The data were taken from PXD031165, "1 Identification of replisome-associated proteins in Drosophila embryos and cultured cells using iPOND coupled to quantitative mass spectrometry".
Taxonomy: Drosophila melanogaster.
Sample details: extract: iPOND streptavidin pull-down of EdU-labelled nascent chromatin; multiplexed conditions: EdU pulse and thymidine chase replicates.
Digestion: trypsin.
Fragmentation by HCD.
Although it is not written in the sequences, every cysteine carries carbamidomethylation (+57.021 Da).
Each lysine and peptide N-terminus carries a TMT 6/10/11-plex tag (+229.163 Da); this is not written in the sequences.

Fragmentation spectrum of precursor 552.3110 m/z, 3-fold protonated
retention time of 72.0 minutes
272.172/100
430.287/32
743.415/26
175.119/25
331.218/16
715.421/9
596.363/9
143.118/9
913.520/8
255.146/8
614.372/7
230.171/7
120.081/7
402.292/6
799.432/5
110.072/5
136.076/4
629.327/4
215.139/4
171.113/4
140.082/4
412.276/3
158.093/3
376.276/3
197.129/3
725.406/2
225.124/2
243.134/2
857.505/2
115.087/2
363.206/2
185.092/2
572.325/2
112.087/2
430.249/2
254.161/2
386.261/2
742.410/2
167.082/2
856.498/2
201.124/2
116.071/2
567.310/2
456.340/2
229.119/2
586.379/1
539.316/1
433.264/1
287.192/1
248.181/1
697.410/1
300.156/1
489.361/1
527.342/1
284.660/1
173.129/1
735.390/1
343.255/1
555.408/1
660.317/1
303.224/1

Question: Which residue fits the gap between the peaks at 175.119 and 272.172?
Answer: That is a gap of 97.053, so it matches proline (P) (residue mass 97.053).

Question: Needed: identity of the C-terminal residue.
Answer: The residue is arginine (R).

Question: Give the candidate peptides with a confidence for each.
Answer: TVPSELGLELDPR (secure, 99%)

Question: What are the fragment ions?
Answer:
175.119  y1
272.172  y2
629.327  y5
742.410  y6
799.432  y7
331.218  b1
430.287  b2
527.342  b3
614.372  b4
743.415  b5
856.498  b6
913.520  b7
158.093  y1-NH3
254.161  y2-H2O
255.146  y2-NH3
412.276  b2-H2O
596.363  b4-H2O
725.406  b5-H2O
303.224  a1
402.292  a2
586.379  a4
715.421  a5
143.118  int. LG-CO
167.082  int. PS-H2O
171.113  int. LG
185.092  int. PS
197.129  int. VP
201.124  int. LD-CO
215.139  int. EL-CO
225.124  int. EL-H2O
229.119  int. LD
243.134  int. EL
300.156  int. ELG
112.087  immonium R-NH3
230.171  intact tag